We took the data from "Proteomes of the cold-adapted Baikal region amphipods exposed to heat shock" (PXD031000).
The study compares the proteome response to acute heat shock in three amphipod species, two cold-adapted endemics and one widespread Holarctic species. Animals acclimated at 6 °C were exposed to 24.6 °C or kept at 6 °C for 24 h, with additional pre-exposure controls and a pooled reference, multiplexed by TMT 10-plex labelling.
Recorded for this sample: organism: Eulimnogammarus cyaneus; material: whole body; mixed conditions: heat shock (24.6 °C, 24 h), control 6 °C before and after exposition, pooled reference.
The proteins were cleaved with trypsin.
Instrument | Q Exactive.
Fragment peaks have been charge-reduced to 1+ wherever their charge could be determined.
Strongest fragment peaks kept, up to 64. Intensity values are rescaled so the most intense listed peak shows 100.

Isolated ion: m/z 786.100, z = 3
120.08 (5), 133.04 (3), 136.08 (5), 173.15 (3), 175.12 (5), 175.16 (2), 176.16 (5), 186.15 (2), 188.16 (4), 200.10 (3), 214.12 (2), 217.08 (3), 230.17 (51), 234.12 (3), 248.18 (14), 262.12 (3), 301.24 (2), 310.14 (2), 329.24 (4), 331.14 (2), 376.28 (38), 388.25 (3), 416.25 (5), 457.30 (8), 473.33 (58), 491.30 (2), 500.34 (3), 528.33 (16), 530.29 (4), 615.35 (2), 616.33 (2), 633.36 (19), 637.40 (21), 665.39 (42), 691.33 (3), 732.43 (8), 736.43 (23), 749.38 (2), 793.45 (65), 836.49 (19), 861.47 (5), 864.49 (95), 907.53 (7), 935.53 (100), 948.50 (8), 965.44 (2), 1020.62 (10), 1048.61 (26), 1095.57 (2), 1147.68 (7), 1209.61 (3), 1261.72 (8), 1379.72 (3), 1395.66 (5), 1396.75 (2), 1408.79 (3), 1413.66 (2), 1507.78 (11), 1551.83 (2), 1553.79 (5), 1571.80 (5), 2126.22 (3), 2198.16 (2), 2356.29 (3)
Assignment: (tmt)-VQAHAGAALVNFSEVC(cam)PK(tmt)
Posterior probability: 99%
Matched intensity: 87% | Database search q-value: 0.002 | Residues whose order the peaks leave open: none
Marked peaks: 935.53 = b8, 864.49 = b7, 793.45 = b6, 473.33 = y2, 230.17 = tag ion, 665.39 = b4, 376.28 = y1, 1048.61 = b9, 736.43 = b5, 637.40 = a4, 633.36 = y3, 836.49 = a7, 528.33 = b3, 1020.62 = a9, 948.50 = y6, 457.30 = b2, 732.43 = y4, 1261.72 = b11, 907.53 = a8, 1147.68 = b10, 120.08 = Imm-F, 861.47 = y5, 329.24 = b1, 262.12 = internal NF, 133.04 = Imm-C(cam), 500.34 = a3, 1408.79 = b12, 200.10 = internal QA, 217.08 = internal SE, 234.12 = internal NF-CO, 2356.29 = p, 1209.61 = y8, 616.33 = y3-NH3, 301.24 = a1, 615.35 = y3-H2O, 1095.57 = y7, 214.12 = internal VN